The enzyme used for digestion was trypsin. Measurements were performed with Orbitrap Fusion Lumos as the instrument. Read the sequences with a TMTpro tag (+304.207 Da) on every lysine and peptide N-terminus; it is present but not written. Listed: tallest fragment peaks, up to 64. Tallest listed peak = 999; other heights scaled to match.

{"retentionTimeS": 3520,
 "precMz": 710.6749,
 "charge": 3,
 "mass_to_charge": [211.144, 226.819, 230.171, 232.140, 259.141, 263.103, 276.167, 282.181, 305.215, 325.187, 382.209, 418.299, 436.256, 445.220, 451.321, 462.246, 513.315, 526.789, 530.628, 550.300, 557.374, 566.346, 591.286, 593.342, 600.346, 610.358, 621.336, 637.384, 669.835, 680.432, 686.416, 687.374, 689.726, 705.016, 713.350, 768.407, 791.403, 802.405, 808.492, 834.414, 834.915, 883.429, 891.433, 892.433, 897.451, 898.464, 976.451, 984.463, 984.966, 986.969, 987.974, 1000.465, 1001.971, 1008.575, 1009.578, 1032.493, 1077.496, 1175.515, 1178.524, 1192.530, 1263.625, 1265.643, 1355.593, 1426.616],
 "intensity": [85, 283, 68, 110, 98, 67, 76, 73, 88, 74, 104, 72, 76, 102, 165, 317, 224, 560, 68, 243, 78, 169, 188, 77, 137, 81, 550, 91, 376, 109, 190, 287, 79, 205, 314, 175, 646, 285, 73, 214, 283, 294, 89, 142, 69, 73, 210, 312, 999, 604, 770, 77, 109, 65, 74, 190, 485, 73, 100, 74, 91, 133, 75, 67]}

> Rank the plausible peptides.
1. MNAFDSQTEDSSPAIGR: almost certain

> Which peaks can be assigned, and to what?
| m/z | ion |
|---|---|
| 232.140 | y2 |
| 282.181 | int(PAI) |
| 305.215 | tag ion |
| 436.256 | b1 |
| 513.315 | y5 |
| 550.300 | b2 |
| 593.342 | a3 |
| 600.346 | y6 |
| 621.336 | b3 |
| 687.374 | y7 |
| 768.407 | b4 |
| 802.405 | y8 |
| 883.429 | b5 |
| 1032.493 | y10 |
| 1426.616 | b10-NH3 |